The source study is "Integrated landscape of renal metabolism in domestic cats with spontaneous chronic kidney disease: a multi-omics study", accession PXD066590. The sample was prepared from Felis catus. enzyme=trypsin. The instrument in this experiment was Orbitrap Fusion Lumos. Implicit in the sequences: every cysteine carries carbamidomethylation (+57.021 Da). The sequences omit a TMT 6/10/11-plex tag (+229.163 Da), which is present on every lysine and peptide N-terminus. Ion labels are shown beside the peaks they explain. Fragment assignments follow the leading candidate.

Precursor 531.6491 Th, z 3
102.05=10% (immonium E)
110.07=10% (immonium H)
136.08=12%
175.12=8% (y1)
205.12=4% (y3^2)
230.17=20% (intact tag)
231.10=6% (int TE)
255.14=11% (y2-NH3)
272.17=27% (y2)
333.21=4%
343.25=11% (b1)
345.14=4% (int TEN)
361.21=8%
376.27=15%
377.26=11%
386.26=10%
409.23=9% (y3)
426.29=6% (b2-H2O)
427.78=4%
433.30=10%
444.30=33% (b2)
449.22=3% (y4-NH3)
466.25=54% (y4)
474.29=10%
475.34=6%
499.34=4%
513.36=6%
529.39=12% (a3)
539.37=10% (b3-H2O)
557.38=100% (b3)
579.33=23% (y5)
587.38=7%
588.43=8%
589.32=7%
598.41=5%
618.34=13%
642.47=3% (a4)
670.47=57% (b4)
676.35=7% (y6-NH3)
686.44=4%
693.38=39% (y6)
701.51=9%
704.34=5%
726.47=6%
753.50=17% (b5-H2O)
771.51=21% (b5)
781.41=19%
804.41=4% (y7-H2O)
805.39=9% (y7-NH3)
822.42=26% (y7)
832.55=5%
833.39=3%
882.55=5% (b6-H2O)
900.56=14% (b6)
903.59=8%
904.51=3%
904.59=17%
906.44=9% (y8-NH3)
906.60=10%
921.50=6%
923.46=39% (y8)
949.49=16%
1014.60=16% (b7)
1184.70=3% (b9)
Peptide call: ITLITENLGHPR
Posterior probability: 99%
Lower-ranked matches: nothing close
PTMs: only the fixed ones | Molecular formula: C68[13C]4H122N19[15N]O20 | Precursor error: +0.4 ppm | Intensity explained: 72% | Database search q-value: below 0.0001 | From protein: EGF-like domain-containing protein (LRP2, A0ABI8A380) | Organism: Felis catus | Precursor neutral mass: 1591.925 Da | Residues whose order the peaks leave open: none